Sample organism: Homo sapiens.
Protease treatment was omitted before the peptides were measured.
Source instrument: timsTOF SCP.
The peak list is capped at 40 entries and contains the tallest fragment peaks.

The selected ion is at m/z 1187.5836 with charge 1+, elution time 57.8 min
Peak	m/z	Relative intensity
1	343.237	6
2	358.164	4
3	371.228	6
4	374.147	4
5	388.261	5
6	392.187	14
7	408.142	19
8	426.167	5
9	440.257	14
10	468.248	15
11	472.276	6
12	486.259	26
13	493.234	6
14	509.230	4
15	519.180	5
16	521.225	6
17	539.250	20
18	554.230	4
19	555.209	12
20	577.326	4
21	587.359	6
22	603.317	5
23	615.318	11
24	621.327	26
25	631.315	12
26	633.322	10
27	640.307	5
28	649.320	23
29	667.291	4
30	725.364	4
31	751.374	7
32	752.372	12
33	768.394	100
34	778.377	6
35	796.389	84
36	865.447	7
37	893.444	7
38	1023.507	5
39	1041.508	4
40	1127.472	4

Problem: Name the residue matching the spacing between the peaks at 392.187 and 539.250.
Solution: A residue mass of 147.068, that of phenylalanine (F), matches the observed gap of 147.063.

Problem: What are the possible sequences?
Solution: KIEDYFPEF
Probability: 0.99
Competing matches: n/a

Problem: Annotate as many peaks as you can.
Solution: 392.187 y(3); 539.250 y(4); 371.228 b(3); 486.259 b(4); 649.320 b(5); 796.389 b(6); 893.444 b(7); 468.248 b(4)-H2O; 631.315 b(5)-H2O; 778.377 b(6)-H2O; 343.237 a(3); 621.327 a(5); 768.394 a(6); 865.447 a(7); 358.164 internal-IED; 408.142 internal-EDY; 426.167 internal-DYF; 521.225 internal-IEDY; 555.209 internal-EDYF

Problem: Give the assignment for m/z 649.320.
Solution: The ion b(5) accounts for m/z 649.320: the first 5 residues (KIEDY), charge 1+.

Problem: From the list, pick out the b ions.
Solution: b3, b4, b5, b6 and b7.

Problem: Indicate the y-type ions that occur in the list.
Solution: y3 and y4.

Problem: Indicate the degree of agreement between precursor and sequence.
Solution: Theoretical m/z = 1187.5619, thus error = +18.3 ppm.